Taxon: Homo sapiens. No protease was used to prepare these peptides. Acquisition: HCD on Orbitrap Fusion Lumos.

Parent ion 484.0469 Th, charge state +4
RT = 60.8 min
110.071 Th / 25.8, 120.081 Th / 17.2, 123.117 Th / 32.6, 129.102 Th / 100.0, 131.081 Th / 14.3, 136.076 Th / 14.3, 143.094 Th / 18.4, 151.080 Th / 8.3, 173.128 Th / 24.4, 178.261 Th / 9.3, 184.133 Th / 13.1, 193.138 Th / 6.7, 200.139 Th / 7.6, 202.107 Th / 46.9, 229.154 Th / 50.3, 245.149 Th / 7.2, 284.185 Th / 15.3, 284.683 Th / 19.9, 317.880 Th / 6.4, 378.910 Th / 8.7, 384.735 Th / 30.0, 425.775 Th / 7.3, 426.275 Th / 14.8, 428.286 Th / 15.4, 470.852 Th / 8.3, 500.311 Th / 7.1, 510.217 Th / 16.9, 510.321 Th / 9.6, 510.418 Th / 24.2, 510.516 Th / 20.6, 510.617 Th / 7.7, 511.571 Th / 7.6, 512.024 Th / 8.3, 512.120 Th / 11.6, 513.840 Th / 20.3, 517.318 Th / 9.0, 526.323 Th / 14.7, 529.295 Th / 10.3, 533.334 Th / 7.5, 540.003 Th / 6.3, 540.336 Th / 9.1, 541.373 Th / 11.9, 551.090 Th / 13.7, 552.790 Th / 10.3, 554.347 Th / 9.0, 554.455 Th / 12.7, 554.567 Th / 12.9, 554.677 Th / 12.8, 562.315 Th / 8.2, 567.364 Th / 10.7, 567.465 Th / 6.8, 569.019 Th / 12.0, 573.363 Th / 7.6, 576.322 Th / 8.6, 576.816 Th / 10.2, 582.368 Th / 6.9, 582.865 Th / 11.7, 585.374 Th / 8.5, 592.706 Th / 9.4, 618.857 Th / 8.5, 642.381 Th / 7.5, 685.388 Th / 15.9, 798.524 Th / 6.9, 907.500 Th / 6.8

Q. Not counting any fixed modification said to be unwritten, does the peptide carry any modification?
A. None.

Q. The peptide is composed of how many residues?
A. Peptide length = 17 residues.

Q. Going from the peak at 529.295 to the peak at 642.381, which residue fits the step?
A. That is a gap of 113.086, so it matches leucine or isoleucine (L/I) (residue mass 113.084).

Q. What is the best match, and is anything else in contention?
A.
1. SAKELLQHPFLKLAKPL, probability 0.99

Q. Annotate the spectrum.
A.
- imm(H), 110.071
- imm(F), 120.081
- a2, 131.081
- y2, 229.154
- y4, 428.286
- y9^2, 513.840
- b5, 529.295
- y5, 541.373
- y10^2, 582.368
- b6, 642.381
- b8, 907.500

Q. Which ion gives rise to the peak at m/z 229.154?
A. The signal at m/z 229.154 corresponds to y2, namely the last 2 residues (PL), charge 1+.

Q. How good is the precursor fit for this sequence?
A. m/z calculated: 484.0463. Resulting error: +1.3 ppm.

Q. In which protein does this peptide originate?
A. Serine/threonine-protein kinase PAK 2 (PAK2, Q13177), residues 490 to 506 (shared; other genes: 1).